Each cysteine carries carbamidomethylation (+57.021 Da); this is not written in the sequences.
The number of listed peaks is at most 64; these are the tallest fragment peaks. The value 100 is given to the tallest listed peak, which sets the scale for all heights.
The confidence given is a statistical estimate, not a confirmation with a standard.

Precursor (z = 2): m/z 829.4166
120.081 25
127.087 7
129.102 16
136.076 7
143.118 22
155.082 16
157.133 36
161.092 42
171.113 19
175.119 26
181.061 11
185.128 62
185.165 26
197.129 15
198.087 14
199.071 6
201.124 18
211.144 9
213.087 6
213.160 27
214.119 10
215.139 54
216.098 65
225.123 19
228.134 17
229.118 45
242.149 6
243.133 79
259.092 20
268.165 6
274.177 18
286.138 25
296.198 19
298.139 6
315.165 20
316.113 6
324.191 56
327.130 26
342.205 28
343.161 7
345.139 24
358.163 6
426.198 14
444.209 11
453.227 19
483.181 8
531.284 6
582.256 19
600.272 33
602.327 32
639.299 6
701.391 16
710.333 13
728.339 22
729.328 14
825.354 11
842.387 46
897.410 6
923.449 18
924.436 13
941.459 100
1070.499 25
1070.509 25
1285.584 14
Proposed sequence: ELVEEGANVESQVLAA
Match confidence: confident
Precursor mass error: -1.2 ppm; Protein match: ACT domain-containing protein (BJF96_g9901, A0A2J8DA83); Organism: Verticillium dahliae; Neutral mass: 1656.819 Da; Termini: one end was not made by the enzyme
Peaks accounted for: LA-CO internal 157.133; y2 161.092; LA internal 185.128; LV-CO internal 185.165; SQ-H2O internal 198.087; VE-CO internal 201.124; LV internal 213.160; NV internal 214.119; a2 215.139; SQ internal 216.098; b2-H2O 225.123; QV internal 228.134; VE internal 229.118; b2 243.133; EE internal 259.092; y3 274.177; SQV internal 315.165; EEG internal 316.113; b3-H2O 324.191; ESQ-H2O internal 327.130; b3 342.205; NVE internal 343.161; ESQ internal 345.139; VEE internal 358.163; VESQ internal 444.209; b4-H2O 453.227; b6-H2O 639.299; b7-H2O 710.333; b7 728.339; b8-NH3 825.354; b8 842.387; b9-H2O 923.449; b9-NH3 924.436; b9 941.459; b10 1070.499; b12 1285.584

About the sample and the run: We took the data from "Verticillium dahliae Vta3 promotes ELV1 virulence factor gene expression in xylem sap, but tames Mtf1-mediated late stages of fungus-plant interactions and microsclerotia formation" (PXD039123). organism=Verticillium dahliae JR2. The sample: strain: JR2; material: mycelium; medium: potato dextrose medium; time: 5 days growth; extract: GFP-Trap pull-down eluate. The protease here was trypsin. For these measurements the instrument was Q Exactive HF. Charge deconvolution was applied to those fragments whose charge was readable.